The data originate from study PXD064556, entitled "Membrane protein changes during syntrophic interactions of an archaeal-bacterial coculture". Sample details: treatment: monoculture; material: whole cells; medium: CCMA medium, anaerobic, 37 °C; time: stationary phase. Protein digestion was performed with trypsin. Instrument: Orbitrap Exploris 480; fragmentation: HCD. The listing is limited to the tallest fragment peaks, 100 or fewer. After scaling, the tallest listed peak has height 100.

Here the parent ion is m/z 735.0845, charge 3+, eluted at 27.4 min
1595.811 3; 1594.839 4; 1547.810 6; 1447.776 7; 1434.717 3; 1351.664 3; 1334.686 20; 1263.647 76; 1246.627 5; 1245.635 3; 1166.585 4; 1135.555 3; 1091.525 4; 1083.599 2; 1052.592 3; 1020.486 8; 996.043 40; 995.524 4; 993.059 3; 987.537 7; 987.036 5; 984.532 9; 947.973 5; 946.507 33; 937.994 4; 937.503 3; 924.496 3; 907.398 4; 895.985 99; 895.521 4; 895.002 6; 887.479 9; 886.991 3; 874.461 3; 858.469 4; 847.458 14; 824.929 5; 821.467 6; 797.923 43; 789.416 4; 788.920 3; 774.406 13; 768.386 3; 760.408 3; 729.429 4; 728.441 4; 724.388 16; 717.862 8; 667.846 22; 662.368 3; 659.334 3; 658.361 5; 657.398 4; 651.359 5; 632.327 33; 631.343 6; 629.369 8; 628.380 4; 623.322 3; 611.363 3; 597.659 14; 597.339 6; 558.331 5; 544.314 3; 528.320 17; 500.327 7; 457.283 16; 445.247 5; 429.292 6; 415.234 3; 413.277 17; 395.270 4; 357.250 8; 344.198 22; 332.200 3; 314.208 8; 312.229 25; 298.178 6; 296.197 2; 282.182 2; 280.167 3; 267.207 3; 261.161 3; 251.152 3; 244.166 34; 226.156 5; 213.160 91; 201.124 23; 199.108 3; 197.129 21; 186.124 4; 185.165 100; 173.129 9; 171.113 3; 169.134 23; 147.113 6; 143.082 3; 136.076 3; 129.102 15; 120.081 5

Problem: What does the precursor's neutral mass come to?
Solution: 2202.232 Da; that is (m/z − 1.00728) times 3.

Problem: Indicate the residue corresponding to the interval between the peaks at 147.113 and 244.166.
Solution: Observed 97.053, residue mass 97.053, matched to proline (P).

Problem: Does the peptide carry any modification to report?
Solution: None to report.

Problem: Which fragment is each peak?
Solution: immonium F = 120.081, y1-H2O = 129.102, y1 = 147.113, PV-CO internal = 169.134, TP-CO internal = 171.113, VT-CO internal = 173.129, a2 = 185.165, PV internal = 197.129, TP internal = 199.108, VT internal = 201.124, b2 = 213.160, y2-H2O = 226.156, y2 = 244.166, FL internal = 261.161, VTP-H2O internal = 280.167, LAP internal = 282.182, IVT-H2O internal = 296.197, VTP internal = 298.178, b3 = 312.229, IVT internal = 314.208, FLA internal = 332.200, PVF internal = 344.198, y3 = 357.250, b4-H2O = 395.270, b4 = 413.277, TPVF internal = 445.247, PVFL internal = 457.283, PVFLA internal = 528.320, y11-H2O(2+) = 623.322, y5 = 628.380, y17(3+) = 631.343, y11(2+) = 632.327, y12-NH3(2+) = 659.334, y12(2+) = 667.846, y13(2+) = 724.388, y14-H2O(2+) = 788.920, y14-NH3(2+) = 789.416, y14(2+) = 797.923, y15(2+) = 847.458, y7 = 858.469, y16-NH3(2+) = 887.479, y16(2+) = 895.985, y17-H2O(2+) = 937.503, y17-NH3(2+) = 937.994, y17(2+) = 946.507, y18-H2O(2+) = 987.036, y18-NH3(2+) = 987.537, y8 = 995.524, y18(2+) = 996.043, y19(2+) = 1052.592, y10 = 1166.585, y11-H2O = 1245.635, y11-NH3 = 1246.627, y11 = 1263.647, y12 = 1334.686, y13 = 1447.776, y14 = 1594.839

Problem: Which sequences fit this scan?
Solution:
1) VIVTPVFLAPGNHTERDIPK, secure, 99%